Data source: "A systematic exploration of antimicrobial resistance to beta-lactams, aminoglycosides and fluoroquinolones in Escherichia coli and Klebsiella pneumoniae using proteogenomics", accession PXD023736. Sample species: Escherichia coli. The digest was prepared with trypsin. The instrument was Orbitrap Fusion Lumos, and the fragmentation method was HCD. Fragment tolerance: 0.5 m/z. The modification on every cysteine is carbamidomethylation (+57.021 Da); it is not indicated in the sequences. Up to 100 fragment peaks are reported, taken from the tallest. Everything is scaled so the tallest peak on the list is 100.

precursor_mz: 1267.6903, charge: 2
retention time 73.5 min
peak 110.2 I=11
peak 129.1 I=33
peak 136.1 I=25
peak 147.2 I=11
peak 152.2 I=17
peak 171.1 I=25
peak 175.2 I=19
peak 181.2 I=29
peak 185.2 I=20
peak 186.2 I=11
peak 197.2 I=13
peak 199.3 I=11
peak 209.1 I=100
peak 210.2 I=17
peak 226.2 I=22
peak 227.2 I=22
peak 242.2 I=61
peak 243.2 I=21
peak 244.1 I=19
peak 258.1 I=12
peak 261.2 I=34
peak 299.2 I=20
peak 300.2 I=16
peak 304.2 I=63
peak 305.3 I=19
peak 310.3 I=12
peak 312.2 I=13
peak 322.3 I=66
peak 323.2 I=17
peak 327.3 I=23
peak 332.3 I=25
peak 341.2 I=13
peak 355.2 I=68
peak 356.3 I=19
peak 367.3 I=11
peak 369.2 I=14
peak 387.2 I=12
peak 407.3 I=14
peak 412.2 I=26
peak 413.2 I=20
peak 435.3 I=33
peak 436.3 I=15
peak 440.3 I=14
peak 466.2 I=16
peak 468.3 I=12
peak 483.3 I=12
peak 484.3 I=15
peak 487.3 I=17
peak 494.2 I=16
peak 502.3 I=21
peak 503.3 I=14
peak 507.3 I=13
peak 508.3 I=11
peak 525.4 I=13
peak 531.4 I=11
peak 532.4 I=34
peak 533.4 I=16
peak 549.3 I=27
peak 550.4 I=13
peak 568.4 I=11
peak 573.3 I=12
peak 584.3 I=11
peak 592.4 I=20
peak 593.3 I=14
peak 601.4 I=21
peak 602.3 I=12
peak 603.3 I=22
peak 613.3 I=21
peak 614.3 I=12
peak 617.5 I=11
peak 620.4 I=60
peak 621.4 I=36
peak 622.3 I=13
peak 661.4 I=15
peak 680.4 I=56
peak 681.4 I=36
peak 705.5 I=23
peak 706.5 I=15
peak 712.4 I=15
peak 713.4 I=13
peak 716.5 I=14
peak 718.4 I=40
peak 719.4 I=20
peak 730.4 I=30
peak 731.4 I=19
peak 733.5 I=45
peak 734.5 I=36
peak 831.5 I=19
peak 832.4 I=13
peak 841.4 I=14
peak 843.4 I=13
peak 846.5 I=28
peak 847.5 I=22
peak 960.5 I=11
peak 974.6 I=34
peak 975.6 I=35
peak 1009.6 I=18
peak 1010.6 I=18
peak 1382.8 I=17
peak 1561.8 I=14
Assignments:
147.2 y(1)
261.2 y(2)
332.3 y(3)
532.4 y(5)
661.4 y(6)
718.4 y(7)
831.5 y(8)
960.5 y(9)
209.1 b(2)
322.3 b(3)
435.3 b(4)
549.3 b(5)
620.4 b(6)
733.5 b(7)
846.5 b(8)
974.6 b(9)
129.1 y(1)-H2O
304.2 b(3)-H2O
531.4 b(5)-H2O
603.3 b(6)-NH3
716.5 b(7)-NH3
181.2 a(2)
407.3 a(4)
592.4 a(6)
705.5 a(7)
533.4 y(5) M+1
550.4 b(5) M+1
719.4 y(7) M+1
Candidates:
#1 HALLNAILQPEQFVEIGESLANK | 0.99
Formula: C114H184N30O35
Error: +4.7 ppm
Intensity explained: 38%
Backbone bonds with an ion: 16 of 22
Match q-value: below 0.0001
From protein: Formate dehydrogenase-O major subunit (fdoG, P32176)
Location: 908-930
Species: Escherichia coli
Neutral mass: 2533.366 Da
Residues whose order the peaks leave open: H1-A2, P10-V14, S19-L20